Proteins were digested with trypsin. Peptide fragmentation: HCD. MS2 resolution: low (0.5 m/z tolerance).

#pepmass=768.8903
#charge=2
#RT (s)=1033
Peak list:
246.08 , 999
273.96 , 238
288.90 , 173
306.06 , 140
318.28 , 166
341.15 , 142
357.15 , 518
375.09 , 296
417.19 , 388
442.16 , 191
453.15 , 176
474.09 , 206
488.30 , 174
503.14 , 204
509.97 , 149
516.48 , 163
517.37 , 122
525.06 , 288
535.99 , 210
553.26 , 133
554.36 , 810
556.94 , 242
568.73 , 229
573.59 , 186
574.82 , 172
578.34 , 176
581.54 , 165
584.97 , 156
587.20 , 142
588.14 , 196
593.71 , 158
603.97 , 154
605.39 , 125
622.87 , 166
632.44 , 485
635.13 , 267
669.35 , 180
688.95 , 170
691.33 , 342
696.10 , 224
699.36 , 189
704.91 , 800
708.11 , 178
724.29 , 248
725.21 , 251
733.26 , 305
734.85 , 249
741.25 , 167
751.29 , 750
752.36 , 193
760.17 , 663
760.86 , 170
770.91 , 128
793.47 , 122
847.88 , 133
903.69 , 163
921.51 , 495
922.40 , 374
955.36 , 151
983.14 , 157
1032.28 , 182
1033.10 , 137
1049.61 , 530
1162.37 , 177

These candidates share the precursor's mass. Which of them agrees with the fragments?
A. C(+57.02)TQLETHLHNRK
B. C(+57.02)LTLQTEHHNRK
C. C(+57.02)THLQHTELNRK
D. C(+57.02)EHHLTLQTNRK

Answer: B (C(+57.02)LTLQTEHHNRK). Count the b and y ions that match: 11 for A, 15 for B, 4 for C and 4 for D.

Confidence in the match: 99%
Peaks accounted for: {"a_2": 246.08, "y_4": 554.36, "precursor-H2O 2+": 760.17, "y_8": 1049.61, "b_3-H2O": 357.15, "y_7": 921.51, "y_10 2+": 632.44, "y_3": 417.19, "y_7 M+1": 922.40, "y_5": 691.33, "b_3": 375.09, "b_2": 273.96, "b_6-H2O": 699.36, "y_9": 1162.37, "b_4": 488.30, "y_11 2+": 688.95}